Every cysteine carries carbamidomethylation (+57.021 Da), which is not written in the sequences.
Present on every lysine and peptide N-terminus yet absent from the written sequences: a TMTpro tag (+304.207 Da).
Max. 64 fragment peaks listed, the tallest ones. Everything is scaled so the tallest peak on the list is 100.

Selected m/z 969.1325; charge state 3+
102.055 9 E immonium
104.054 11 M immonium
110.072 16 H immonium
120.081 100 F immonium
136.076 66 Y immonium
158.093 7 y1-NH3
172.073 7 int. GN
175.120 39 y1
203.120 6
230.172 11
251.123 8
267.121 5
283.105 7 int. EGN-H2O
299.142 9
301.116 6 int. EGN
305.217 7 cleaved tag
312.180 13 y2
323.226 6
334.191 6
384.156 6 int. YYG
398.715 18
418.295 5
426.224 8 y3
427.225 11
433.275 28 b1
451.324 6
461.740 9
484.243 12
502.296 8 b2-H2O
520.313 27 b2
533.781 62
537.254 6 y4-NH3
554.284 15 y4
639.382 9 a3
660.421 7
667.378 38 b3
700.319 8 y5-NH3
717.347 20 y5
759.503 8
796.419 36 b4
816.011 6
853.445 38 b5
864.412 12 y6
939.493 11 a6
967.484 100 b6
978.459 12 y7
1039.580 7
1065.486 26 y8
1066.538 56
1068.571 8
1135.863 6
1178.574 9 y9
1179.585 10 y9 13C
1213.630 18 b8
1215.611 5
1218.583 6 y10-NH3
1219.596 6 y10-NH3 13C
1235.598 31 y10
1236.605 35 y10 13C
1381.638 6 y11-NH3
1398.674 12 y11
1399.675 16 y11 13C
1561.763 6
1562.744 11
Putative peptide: QSFEGNVFMYYGLSNFYQNHR
Reliability: high, 99%
Elemental formula: C127[13C]7H186N32[15N]2O37S
Calculated monoisotopic mass: 2904.3614 Da
Matched intensity: 74%
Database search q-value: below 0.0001
Observed mass: 2904.376 Da
Order not shown by the fragments: V7-F8, M9-Y10

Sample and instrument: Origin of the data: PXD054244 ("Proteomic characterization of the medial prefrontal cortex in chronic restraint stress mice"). The specimen is from Mus musculus. Sample details: material: medial prefrontal cortex. Digestion: trypsin. MS used: Orbitrap Fusion Lumos.